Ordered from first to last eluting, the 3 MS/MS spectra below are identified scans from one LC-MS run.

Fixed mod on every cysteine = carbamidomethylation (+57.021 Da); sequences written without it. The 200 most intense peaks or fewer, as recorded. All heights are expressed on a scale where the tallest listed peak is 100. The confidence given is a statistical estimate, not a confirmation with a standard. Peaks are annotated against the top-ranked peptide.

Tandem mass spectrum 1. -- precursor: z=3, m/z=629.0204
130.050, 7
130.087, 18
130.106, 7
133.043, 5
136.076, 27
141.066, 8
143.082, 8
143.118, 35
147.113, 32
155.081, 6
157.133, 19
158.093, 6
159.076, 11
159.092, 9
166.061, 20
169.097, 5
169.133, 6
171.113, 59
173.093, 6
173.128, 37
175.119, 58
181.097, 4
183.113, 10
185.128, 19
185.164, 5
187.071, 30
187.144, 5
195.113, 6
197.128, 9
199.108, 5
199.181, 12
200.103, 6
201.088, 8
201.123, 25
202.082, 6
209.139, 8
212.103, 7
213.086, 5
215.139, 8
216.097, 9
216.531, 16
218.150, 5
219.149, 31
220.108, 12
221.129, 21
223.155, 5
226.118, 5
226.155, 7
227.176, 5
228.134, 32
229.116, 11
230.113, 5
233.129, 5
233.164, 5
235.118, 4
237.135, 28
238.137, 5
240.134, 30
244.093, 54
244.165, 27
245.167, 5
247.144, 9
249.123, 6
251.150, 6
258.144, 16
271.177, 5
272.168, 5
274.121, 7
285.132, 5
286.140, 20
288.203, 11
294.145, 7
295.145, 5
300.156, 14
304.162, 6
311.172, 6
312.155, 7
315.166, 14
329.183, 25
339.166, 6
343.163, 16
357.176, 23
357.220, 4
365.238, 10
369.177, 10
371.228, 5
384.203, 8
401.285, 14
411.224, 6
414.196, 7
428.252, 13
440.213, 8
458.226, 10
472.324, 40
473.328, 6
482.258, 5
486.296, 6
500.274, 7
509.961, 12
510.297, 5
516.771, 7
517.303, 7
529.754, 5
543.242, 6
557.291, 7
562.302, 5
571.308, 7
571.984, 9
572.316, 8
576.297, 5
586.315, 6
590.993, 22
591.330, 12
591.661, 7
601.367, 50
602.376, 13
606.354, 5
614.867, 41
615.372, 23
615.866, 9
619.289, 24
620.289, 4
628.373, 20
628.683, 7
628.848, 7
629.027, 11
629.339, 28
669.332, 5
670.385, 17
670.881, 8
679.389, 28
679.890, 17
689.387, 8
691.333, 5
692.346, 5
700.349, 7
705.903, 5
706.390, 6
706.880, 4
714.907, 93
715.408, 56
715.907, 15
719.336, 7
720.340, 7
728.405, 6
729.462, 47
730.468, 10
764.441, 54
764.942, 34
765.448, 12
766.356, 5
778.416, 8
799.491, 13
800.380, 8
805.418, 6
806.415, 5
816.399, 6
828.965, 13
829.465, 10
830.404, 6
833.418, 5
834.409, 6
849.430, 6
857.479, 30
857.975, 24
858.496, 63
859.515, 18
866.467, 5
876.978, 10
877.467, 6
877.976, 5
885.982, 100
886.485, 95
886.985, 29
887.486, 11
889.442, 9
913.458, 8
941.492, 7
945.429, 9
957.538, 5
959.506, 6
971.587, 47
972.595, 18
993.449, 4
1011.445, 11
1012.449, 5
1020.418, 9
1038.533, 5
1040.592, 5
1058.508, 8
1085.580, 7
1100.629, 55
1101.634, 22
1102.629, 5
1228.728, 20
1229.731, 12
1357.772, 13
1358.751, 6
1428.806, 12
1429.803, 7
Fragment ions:
885.98	y16 2+
886.49	y16 2+ isotope
714.91	y12 2+
858.50	y7
171.11	b2
175.12	y1
715.41	y12 2+ isotope
1100.63	y9
764.44	y13 2+
244.09	int. GGE
601.37	y5
971.59	y8
729.46	y6
614.87	y10 2+
472.32	y4
143.12	a2
764.94	y13 2+ isotope
228.13	b3
240.13	int. EK-H2O
187.07	int. GE
857.48	y15 2+
886.99	y16 2+ 2nd isotope
679.39	y11 2+
329.18	a4
857.98	y15 2+ isotope
357.18	b4
615.37	y10 2+ isotope
590.99	y16 3+
1101.63	y9 isotope
1228.73	y10
286.14	int. GEV
157.13	int. AL-CO
185.13	int. AL
972.60	y8 isotope
679.89	y11 2+ isotope
670.39	y11-H2O 2+
258.14	int. EK
343.16	int. GGEV
715.91	y12 2+ 2nd isotope
300.16	int. EVA
401.29	y3
602.38	y5 isotope
428.25	int. VAEK
828.97	y14 2+
1357.77	y11
1229.73	y10 isotope
591.33	y16 3+ isotope
199.18	int. LL-CO
765.45	y13 2+ 2nd isotope
1428.81	y12
159.08	int. GE-CO
288.20	y2
887.49	y16 2+ 3rd isotope
730.47	y6 isotope
876.98	y16-H2O 2+
829.47	y14 2+ isotope
458.23	int. AEKE
365.24	y6 2+
571.98	y15 3+
670.88	y11-H2O 2+ isotope
201.09	int. AE
913.46	b9
572.32	y15 3+ isotope
384.20	b8-NH3 2+
500.27	int. EKEL
591.66	y16 3+ 2nd isotope
1429.80	y12 isotope
628.68	precursor 3+
473.33	y4 isotope
339.17	b4-H2O
706.39	y12-NH3 2+
877.47	y16-NH3 2+
486.30	y8 2+
158.09	y1-NH3
173.09	int. AE-CO
227.18	int. LL
271.18	y2-NH3
1102.63	y9 2nd isotope
371.23	int. KEL
705.90	y12-H2O 2+
606.35	y10-NH3 2+
Match: LGGEVAEKELEKEALLR selected as M+1 (high)
Modified residues: none | Calculated mass: 1883.0364 Da | Bonds covered: 16 of 16

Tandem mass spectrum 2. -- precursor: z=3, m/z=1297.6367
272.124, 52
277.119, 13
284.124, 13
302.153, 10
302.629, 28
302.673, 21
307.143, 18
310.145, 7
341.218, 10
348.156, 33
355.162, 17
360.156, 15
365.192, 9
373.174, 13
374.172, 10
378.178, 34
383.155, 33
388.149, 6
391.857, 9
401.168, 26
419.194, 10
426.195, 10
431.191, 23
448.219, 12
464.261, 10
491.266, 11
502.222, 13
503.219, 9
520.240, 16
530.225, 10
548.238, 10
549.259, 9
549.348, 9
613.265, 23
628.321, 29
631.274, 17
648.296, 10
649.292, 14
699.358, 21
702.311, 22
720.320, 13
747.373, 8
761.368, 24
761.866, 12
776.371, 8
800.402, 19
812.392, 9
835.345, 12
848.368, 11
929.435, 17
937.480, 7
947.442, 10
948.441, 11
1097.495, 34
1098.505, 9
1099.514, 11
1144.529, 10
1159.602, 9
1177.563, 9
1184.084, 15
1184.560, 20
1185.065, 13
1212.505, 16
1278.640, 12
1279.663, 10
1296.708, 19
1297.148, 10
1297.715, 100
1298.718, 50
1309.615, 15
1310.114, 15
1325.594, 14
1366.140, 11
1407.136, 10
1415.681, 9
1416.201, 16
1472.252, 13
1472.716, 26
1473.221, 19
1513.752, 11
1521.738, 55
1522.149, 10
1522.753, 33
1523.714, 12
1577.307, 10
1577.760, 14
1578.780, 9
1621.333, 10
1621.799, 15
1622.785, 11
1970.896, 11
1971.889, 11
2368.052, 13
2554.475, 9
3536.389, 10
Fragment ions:
1521.74	y13
272.12	b3
1097.50	y9
378.18	y3
1522.75	y13 isotope
383.16	b4-H2O
348.16	int. AEF
628.32	y5
401.17	b4
761.37	y13 2+
702.31	b7-H2O
699.36	y6
800.40	y7
307.14	y2
631.27	b6-H2O
929.44	b9-H2O
1212.51	y10
520.24	a5
1184.08	y22 2+
1310.11	y24 2+ isotope
1309.62	y24 2+
1325.59	y11
649.29	b6
720.32	b7
284.12	int. PGE
277.12	int. EF
373.17	a4
1472.25	y27 2+
761.87	y13 2+ isotope
448.22	int. FTAQ
1971.89	y18 isotope
948.44	y17-H2O 2+
1099.51	y9 2nd isotope
491.27	y4
1970.90	y18
848.37	b8
1366.14	y25 2+
1621.33	y30 2+
1577.31	y29-NH3 2+
464.26	int. VLNH
530.23	b5-H2O
419.19	int. AAEF
341.22	int. QVI
548.24	b5
947.44	b9
365.19	int. LNH
1415.68	y26 2+
1098.51	y9 isotope
549.26	y9 2+
1159.60	b11
937.48	y8
Match: EAAEFTAQVIVLNHPGEIGAGYTPVLDCHTAHIACK selected as M+1 (high)
Modified residues: only the fixed ones | Calculated mass: 3888.8927 Da | Bonds covered: 23 of 35

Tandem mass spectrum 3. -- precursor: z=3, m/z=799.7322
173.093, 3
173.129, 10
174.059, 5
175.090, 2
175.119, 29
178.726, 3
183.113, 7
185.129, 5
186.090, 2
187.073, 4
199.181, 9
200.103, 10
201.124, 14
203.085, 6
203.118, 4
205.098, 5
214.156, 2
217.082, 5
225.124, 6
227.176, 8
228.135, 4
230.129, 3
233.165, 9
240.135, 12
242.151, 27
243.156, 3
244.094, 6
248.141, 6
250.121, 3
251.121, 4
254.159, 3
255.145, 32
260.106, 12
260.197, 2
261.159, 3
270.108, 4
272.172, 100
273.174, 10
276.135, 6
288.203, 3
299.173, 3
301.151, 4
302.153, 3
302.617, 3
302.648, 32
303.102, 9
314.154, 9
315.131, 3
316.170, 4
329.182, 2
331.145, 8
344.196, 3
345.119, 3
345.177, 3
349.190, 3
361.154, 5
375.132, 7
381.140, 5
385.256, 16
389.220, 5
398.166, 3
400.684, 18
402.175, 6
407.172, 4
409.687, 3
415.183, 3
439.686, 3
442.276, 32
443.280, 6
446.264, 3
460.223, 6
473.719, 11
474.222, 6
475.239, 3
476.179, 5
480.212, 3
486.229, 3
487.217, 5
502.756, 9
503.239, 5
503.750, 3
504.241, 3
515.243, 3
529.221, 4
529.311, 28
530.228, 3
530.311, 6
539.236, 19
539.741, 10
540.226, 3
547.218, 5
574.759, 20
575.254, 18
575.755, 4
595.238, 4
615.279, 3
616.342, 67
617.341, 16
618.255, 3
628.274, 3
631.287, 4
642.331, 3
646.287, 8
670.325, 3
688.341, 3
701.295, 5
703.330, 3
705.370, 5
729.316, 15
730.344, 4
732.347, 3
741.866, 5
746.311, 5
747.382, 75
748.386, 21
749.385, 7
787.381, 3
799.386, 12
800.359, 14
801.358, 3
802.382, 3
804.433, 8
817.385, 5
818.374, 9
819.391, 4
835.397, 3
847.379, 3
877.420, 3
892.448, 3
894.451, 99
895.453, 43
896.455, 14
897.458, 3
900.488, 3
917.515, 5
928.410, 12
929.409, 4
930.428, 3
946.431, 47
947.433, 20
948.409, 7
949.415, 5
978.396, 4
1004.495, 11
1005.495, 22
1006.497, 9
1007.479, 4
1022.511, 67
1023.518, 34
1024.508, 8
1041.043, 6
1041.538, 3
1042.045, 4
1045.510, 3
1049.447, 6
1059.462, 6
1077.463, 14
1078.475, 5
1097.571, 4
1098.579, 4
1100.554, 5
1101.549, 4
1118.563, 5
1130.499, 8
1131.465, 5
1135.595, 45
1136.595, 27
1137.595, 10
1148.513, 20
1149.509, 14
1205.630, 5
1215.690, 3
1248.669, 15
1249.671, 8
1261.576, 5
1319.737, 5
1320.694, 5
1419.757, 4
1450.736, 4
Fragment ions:
272.17	y2
894.45	y8
747.38	y7
1022.51	y9
616.34	y6
946.43	b9
1135.60	y10
895.45	y8 isotope
1023.52	y9 isotope
255.15	y2-NH3
442.28	y4
175.12	y1
529.31	y5
1136.60	y10 isotope
242.15	int. LQ
1005.50	y9-NH3
748.39	y7 isotope
1148.51	b11
947.43	b9 isotope
575.25	b5
385.26	y3
617.34	y6 isotope
729.32	b7-H2O
1248.67	y11
896.46	y8 2nd isotope
1077.46	b10
201.12	b2
1149.51	b11 isotope
260.11	int. MQ
928.41	b9-H2O
1004.50	y9-H2O
1137.60	y10 2nd isotope
273.17	y2 isotope
200.10	int. AQ
173.13	a2
314.15	b3-H2O
199.18	int. IL-CO
502.76	y9-H2O 2+
1006.50	y9-NH3 isotope
818.37	b8
1130.50	b11-H2O
1249.67	y11 isotope
1024.51	y19-NH3 2+
227.18	int. IL
646.29	b6
331.15	int. AQM
749.39	y7 2nd isotope
375.13	int. MQD
183.11	b2-H2O
244.09	int. QD
460.22	b4
1059.46	b10-H2O
530.31	y5 isotope
276.14	int. QF
248.14	int. QF-CO
443.28	y4 isotope
203.09	int. MA
503.24	y9-NH3 2+
389.22	int. LQF
476.18	int. TMQD
361.15	int. TMQ
1078.48	b10 isotope
1118.56	y10-NH3
185.13	int. AI
301.15	int. TAQ
316.17	int. MAI
187.07	int. DA
407.17	int. QFM
929.41	b9-H2O isotope
628.27	b6-H2O
345.18	int. SSGL
877.42	y8-NH3
173.09	int. AT
897.46	y8 3rd isotope
243.16	int. LQ isotope
315.13	int. QDA
175.09	int. MA-CO
214.16	int. LQ-CO
Match: VTMQDATAQMAILQFMSSGLPR selected as M+1 (high)
Modified residues: none | Calculated mass: 2395.1698 Da | Bonds covered: 18 of 21

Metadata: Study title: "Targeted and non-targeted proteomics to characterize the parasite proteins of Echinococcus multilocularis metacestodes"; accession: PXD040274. Taxonomy: Echinococcus multilocularis. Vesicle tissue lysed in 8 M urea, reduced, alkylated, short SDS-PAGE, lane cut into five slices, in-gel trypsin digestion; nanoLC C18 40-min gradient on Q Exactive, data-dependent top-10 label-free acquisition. Sample details: material: metacestode vesicle tissue; method: nanoLC C18, Q Exactive, data-dependent label-free. The proteins were cleaved with trypsin. Fragmentation type: HCD.